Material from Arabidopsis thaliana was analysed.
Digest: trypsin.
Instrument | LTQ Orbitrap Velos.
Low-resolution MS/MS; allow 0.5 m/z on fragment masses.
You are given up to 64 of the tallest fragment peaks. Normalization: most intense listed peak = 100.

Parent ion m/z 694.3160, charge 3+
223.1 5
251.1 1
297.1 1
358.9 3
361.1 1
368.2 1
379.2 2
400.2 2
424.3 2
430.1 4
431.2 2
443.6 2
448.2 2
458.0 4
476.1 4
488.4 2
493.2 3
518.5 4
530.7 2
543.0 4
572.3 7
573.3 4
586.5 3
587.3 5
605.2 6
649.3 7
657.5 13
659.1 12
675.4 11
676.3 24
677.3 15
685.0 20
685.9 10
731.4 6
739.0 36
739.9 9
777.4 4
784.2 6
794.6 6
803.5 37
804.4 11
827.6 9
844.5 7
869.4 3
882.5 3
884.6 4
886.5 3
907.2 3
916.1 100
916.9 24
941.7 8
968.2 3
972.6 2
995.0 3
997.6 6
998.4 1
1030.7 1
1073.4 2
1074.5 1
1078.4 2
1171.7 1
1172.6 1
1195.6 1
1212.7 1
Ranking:
1) SYN(-17.03)GAEYNDVVGKEPNWR	70%
2) none of these	30%
Fragment ions: a2 223.1, b5 476.1, y9^2 543.0, y4 572.3, y4 isotope 573.3, b6-H2O 587.3, b6 605.2, y11^2 657.5, y12^2 739.0, y13^2 803.5, y7-NH3 869.4, b8 882.5, y7 886.5, y16^2 916.1, b10-H2O 1078.4, b11 1195.6